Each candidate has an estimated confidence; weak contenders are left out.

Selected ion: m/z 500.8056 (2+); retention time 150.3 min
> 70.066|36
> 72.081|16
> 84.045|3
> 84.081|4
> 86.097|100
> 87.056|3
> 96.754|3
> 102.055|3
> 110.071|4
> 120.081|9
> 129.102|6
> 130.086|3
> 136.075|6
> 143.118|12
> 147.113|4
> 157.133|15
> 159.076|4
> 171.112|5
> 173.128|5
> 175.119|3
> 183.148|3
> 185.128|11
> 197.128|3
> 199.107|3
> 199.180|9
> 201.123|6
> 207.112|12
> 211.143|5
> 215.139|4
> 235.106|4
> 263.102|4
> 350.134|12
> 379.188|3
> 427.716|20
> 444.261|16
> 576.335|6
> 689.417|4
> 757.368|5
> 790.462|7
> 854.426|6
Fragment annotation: 70.066 -> immonium P | 84.045 -> immonium Q-NH3 | 84.081 -> immonium K-NH3 | 86.097 -> immonium L/I | 129.102 -> y1-H2O | 130.086 -> y1-NH3 | 147.113 -> y1 | 171.112 -> int PT-CO | 173.128 -> int IS-CO | 183.148 -> a2 | 197.128 -> int TI-H2O | 199.107 -> int PT | 201.123 -> int IS | 211.143 -> b2 | 215.139 -> int TI | 444.261 -> y8++ | 576.335 -> y5 | 689.417 -> y6 | 790.462 -> y7
Possible peptides: {"LPTISTQLK": 0.99}
PTMs: none
Mass error: +0.2 ppm
Bond coverage: 5 of 8
Residues the ladder does not order: S5-L8

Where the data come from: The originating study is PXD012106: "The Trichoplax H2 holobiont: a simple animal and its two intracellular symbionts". Sample organism: Trichoplax sp. H2. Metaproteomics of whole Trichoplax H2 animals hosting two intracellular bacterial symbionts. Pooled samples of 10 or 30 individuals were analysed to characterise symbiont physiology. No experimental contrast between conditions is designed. Experimental condition: material: whole animals. Proteolytic enzyme: trypsin. MS instrument: Q Exactive | fragmentation: HCD.